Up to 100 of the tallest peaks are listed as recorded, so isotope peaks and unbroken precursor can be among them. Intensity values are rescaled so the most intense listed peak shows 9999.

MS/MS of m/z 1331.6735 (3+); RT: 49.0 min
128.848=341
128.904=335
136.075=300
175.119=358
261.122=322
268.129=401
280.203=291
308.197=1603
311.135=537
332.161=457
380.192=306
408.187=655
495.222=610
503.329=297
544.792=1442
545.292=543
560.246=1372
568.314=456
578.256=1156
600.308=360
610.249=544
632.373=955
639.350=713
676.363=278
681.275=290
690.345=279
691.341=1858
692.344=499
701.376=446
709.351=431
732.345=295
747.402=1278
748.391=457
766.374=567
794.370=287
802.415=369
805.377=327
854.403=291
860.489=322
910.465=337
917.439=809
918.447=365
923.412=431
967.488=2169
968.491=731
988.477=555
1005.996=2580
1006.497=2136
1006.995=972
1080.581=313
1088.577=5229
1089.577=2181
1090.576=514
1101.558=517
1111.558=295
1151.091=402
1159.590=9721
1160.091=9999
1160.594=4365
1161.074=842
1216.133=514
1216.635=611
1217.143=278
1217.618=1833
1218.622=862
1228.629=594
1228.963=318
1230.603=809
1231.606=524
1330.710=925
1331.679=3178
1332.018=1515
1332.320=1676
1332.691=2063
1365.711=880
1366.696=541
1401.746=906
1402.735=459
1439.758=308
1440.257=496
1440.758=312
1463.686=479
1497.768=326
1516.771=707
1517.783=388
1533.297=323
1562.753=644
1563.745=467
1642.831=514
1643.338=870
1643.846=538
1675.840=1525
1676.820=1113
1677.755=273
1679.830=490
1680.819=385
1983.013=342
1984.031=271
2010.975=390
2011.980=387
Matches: {"[Gln->pyro-Glu]-QQAPSTIGYADGKYVLPPLPYAYDALEPMLDEKTVR": "99%"}
Formula: C183H278N42O56S
Calculated monoisotopic mass: 3991.9918 Da
Precursor error: +1.7 ppm
Matched intensity: 76%
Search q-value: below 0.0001
Protein match: Superoxide dismutase (Amuc_1592, B2ULM5)
Location: 4-39
Species: Akkermansia muciniphila
Neutral mass: 3991.999 Da
Residues the ladder does not order: Q1-A3, T6-I7, Y9-D11, G12-Y14, P17-L19, P20-A22, A25-L26, P28-M29, K33-V35
Annotation: 136.075 = imm. Y, 175.119 = y1, 261.122 = PY internal, 308.197 = LPP internal, 311.135 = b3, 332.161 = PYA internal, 380.192 = a4, 408.187 = b4, 495.222 = b5, 503.329 = y4, 544.792 = y9++, 545.292 = y9++ 13C, 568.314 = PPLPY internal, 578.256 = b6-H2O, 600.308 = y10-H2O++, 610.249 = PYAYD internal, 632.373 = y5, 639.350 = PPLPYA internal, 691.341 = b7-H2O, 692.344 = b7-H2O 13C, 701.376 = y12++, 709.351 = b7, 732.345 = b14++, 747.402 = y6, 766.374 = b8, 860.489 = y7, 1005.996 = y17++, 1006.497 = y17++ 13C, 1006.995 = y17++ 13C2, 1088.577 = y9, 1089.577 = y9 13C, 1090.576 = y9 13C2, 1159.590 = y20++, 1160.091 = y20++ 13C, 1160.594 = y20++ 13C2, 1216.133 = y21++, 1216.635 = y21++ 13C, 1217.143 = y21++ 13C2, 1217.618 = y10, 1218.622 = y10 13C, 1230.603 = b23-NH3++, 1331.679 = parent+++, 1332.018 = parent+++ 13C, 1401.746 = y12, 1439.758 = y25++, 1440.257 = y25++ 13C, 1440.758 = y25++ 13C2, 1463.686 = b14, 1516.771 = y13, 1517.783 = y13 13C, 1562.753 = b15, 1563.745 = b15 13C, 1642.831 = y29++, 1643.338 = y29++ 13C, 1643.846 = y29++ 13C2, 1675.840 = b16, 1679.830 = y14, 1983.013 = b19, 1984.031 = b19 13C, 2010.975 = y17, 2011.980 = y17 13C

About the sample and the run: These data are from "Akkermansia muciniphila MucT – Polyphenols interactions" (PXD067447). In terms of species, the sample is from Akkermansia muciniphila ATCC BAA-835. Sample conditions: strain: MucT (ATCC BAA-835); material: cells; medium: basal medium; treatment: vehicle control; time: 21 h. enzyme=trypsin. Acquisition: HCD on Orbitrap Exploris 480.